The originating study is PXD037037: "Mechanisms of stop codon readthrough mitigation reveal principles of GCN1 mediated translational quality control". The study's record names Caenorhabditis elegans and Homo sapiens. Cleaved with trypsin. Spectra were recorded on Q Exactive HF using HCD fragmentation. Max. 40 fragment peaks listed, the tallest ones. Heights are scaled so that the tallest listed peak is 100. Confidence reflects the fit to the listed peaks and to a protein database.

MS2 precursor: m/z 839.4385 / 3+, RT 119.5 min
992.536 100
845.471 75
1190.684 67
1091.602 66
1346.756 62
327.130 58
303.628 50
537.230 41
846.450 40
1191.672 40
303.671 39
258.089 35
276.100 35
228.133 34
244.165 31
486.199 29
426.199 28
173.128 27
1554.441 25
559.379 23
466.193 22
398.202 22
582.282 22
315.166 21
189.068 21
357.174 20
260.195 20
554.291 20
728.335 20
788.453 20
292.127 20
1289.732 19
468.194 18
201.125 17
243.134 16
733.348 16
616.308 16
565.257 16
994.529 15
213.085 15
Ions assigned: y2 +IK = 260.195 | y4 +K(+58.01)L = 559.379 | y6 +ND = 788.453 | y7 +G = 845.471 | y8 +F = 992.536 | y9 +V = 1091.602 | y10 +V = 1190.684 | y11 +V = 1289.732 | y12 +G = 1346.756 | b2 +GM = 189.068 | b3 +S = 276.100 | b6 +LNL = 616.308 | b3-18 = 258.089 | b5-17 = 486.199 | PD internal = 213.085 | LN internal = 228.133 | LE internal = 243.134 | SLN internal = 315.166 | PDN internal = 327.130 | NLE internal = 357.174 | PDNV internal = 426.199 | PDNVGV internal = 582.282
Rank 1: GMSLNLEPDNVGVVVFGNDK(+58.01)LIK - likely, 70%
Observed mass: 2515.294 Da